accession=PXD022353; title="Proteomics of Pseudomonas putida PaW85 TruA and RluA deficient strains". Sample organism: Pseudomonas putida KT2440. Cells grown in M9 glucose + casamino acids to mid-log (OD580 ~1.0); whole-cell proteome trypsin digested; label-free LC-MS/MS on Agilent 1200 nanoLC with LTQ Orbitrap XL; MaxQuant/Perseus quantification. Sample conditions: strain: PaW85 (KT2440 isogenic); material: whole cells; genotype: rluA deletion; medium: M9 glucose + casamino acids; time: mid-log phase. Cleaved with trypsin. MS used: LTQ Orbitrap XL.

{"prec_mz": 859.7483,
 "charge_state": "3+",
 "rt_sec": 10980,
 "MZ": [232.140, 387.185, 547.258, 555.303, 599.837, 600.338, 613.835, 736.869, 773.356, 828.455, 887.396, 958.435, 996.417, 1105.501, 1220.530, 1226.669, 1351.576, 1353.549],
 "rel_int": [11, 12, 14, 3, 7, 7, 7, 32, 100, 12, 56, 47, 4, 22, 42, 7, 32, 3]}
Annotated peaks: 232.140 (y2 +GR), 547.258 (y4 +WE), 773.356 (y6 +PE), 387.185 (y6^2), 887.396 (y7 +N), 958.435 (y8 +A), 1105.501 (y9 +F), 1220.530 (y10 +D), 1351.576 (y11 +M), 600.338 (b5), 828.455 (b7 +DL), 1226.669 (b11), 613.835 (b11^2), 736.869 (b13^2 +MD), 555.303 (b10-18^2)
Suggested sequence: KVDEKDLPTTVMDFANPEWEGR
Confidence: 0.90
Also possible: none in contention
Modified residues: none
Monoisotopic mass: 2576.2217 Da
Explained intensity: 97%
Backbone bonds with an ion: 10 of 21
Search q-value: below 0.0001
Protein match: Iron ABC transporter, periplasmic iron-binding protein (PP_4881, Q88DE5)
Species: Pseudomonas putida
Measured neutral mass: 2576.223 Da
Order not fixed by the main ion series: K1-K5, D6-L7, P8-V11, P17-E18, W19-E20, G21-R22